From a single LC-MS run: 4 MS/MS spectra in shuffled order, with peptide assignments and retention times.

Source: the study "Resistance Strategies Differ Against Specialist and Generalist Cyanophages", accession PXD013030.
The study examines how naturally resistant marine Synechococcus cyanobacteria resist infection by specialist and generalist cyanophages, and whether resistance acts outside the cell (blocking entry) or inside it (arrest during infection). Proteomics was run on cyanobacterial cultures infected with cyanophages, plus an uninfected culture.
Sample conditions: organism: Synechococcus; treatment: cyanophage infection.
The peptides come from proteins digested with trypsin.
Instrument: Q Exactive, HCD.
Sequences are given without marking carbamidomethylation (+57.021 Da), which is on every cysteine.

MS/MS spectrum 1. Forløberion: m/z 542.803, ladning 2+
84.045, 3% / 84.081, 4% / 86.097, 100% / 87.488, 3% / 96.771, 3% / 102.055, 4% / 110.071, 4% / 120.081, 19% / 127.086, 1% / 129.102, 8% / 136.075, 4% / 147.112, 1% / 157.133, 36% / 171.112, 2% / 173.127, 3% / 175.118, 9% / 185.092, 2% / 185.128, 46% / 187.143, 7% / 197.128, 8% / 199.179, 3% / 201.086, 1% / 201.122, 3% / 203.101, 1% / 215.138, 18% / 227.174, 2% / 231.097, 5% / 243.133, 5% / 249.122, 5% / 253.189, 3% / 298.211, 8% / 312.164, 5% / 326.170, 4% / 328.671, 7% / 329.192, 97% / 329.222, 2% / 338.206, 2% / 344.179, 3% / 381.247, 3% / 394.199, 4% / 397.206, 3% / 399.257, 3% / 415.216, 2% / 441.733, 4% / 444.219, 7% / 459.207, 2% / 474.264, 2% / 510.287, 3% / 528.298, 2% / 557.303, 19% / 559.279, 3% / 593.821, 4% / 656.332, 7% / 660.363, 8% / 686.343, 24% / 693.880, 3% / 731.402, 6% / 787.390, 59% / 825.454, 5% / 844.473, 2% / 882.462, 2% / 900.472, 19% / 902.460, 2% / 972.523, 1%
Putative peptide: ALITELDPGR
Match probability: 99%
Lower-ranked matches: none close
Peak labels:
m/z 84.05: imm. E-H2O
m/z 86.10: imm. L/I
m/z 102.06: imm. E
m/z 157.13: a2+
m/z 175.12: y1+
m/z 185.13: b2+
m/z 187.14: int IT-CO
m/z 197.13: int IT-H2O
m/z 199.18: int LI-CO
m/z 203.10: int TE-CO
m/z 215.14: int IT
m/z 227.17: int LI
m/z 231.10: int TE
m/z 243.13: int EL
m/z 298.21: b3+
m/z 312.16: y3-NH3+
m/z 326.17: int LDP
m/z 329.19: y3+
m/z 344.18: int ITE
m/z 381.25: b4-H2O+
m/z 394.20: y7++
m/z 399.26: b4+
m/z 441.73: y8-H2O++
m/z 444.22: y4+
m/z 459.21: int TELD
m/z 510.29: b5-H2O+
m/z 528.30: b5+
m/z 557.30: y5+
m/z 686.34: y6+
m/z 787.39: y7+
m/z 882.46: y8-H2O+
m/z 900.47: y8+
RT: 144.9 min

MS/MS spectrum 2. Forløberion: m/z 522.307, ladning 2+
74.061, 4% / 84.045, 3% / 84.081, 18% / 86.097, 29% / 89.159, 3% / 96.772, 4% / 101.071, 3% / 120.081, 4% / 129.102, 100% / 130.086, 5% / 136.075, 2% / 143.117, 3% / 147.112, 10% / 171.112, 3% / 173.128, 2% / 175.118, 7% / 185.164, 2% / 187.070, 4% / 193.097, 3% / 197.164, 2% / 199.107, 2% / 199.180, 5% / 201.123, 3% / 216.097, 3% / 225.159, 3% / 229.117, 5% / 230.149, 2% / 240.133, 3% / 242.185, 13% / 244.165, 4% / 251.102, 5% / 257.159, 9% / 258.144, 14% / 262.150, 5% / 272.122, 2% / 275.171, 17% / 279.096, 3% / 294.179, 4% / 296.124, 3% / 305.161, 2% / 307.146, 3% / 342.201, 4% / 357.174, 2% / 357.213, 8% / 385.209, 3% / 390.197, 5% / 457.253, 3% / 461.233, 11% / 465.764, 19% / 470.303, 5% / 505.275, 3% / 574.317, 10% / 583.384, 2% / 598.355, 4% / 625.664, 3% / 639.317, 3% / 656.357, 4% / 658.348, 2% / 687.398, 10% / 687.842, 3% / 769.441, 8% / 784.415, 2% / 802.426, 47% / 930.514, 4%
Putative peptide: LKDLLAN[+0.9840]QK
Match probability: 99%
Lower-ranked matches: none close
Peak labels:
m/z 84.05: imm. Q-NH3
m/z 84.08: imm. K-NH3
m/z 86.10: imm. L/I
m/z 101.07: imm. Q
m/z 129.10: y1-H2O+
m/z 130.09: y1-NH3+
m/z 147.11: y1+
m/z 187.07: int AN[+0.9840]
m/z 201.12: int DL-CO
m/z 225.16: b2-NH3+
m/z 229.12: int DL
m/z 242.19: b2+
m/z 257.16: y2-H2O+
m/z 258.14: y2-NH3+
m/z 275.17: y2+
m/z 342.20: int DLL
m/z 357.21: b3+
m/z 390.20: y3+
m/z 457.25: y8-NH3++
m/z 461.23: y4+
m/z 465.76: y8++
m/z 574.32: y5+
m/z 583.38: b5+
m/z 687.40: y6+
m/z 769.44: b7+
m/z 784.42: y7-H2O+
m/z 802.43: y7+
m/z 930.51: y8+
RT: 89.1 min

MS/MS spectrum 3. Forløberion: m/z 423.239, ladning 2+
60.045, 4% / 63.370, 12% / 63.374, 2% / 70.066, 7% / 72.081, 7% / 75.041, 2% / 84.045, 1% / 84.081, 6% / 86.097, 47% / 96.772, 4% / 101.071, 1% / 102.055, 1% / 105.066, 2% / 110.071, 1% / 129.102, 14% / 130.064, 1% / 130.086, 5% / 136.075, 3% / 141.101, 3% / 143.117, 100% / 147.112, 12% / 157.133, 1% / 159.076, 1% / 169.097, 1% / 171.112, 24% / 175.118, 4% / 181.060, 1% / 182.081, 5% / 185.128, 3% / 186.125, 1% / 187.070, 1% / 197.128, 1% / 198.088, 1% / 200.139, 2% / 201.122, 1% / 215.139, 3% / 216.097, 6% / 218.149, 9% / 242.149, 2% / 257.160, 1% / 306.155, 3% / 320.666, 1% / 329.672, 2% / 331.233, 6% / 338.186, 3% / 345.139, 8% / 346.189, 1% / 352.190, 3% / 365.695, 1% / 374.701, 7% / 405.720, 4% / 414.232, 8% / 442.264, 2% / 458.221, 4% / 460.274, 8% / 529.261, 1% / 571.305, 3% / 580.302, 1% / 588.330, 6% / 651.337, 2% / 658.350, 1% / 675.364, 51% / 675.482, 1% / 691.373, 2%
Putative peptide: GLSQEIAK
Match probability: 99%
Lower-ranked matches: none close
Peak labels:
m/z 60.05: imm. S
m/z 84.05: imm. E-H2O
m/z 84.08: imm. K-NH3
m/z 86.10: imm. L/I
m/z 101.07: imm. Q
m/z 102.06: imm. E
m/z 129.10: y1-H2O+
m/z 130.09: y1-NH3+
m/z 143.12: a2+
m/z 147.11: y1+
m/z 157.13: int IA-CO
m/z 171.11: b2+
m/z 185.13: int IA
m/z 198.09: int SQ-H2O
m/z 200.14: y2-H2O+
m/z 201.12: y2-NH3+
m/z 216.10: int SQ
m/z 218.15: y2+
m/z 329.67: y6-NH3++
m/z 331.23: y3+
m/z 338.19: y6++
m/z 345.14: int SQE
m/z 414.23: prec-H2O++
m/z 442.26: y4-H2O+
m/z 458.22: int LSQE
m/z 460.27: y4+
m/z 571.31: y5-NH3+
m/z 588.33: y5+
m/z 675.36: y6+
RT: 85.4 min

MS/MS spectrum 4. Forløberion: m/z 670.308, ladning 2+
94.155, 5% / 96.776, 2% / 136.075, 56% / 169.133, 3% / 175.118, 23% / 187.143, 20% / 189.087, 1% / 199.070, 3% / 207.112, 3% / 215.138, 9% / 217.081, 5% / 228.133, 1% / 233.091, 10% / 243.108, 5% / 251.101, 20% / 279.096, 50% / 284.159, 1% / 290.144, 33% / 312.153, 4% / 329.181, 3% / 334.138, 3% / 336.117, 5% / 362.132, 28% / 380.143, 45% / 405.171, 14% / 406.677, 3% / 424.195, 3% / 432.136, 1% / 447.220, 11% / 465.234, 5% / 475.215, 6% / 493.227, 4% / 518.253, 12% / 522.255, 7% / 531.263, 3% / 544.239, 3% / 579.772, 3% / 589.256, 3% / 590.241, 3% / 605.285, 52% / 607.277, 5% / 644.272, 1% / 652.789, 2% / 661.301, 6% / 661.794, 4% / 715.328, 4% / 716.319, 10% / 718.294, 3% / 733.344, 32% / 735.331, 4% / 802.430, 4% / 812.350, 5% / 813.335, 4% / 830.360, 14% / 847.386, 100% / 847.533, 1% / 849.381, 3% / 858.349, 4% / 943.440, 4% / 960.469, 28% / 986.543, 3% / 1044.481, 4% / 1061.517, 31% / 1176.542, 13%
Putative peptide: YDTLNRSLDDQ
Match probability: 90%
Lower-ranked matches: YDTLNSRLDDQ (10%)
Peak labels (top candidate):
m/z 136.08: imm. Y
m/z 187.14: int TL-CO
m/z 189.09: int DT-CO
m/z 199.07: int DT-H2O
m/z 215.14: int TL
m/z 217.08: int DT
m/z 228.13: int LN
m/z 251.10: a2+
m/z 279.10: b2+
m/z 329.18: int TLN
m/z 362.13: b3-H2O+
m/z 380.14: b3+
m/z 424.20: y7++
m/z 465.23: a4+
m/z 475.22: b4-H2O+
m/z 493.23: b4+
m/z 522.26: y9-H2O++
m/z 531.26: y9++
m/z 579.77: y10-H2O++
m/z 589.26: b5-H2O+
m/z 590.24: b5-NH3+
m/z 661.30: prec-H2O++
m/z 661.79: prec-NH3++
m/z 715.33: y6-H2O+
m/z 716.32: y6-NH3+
m/z 733.34: y6+
m/z 830.36: y7-NH3+
m/z 847.39: y7+
m/z 943.44: y8-NH3+
m/z 960.47: y8+
m/z 1044.48: y9-NH3+
m/z 1061.52: y9+
m/z 1176.54: y10+
RT: 112.2 min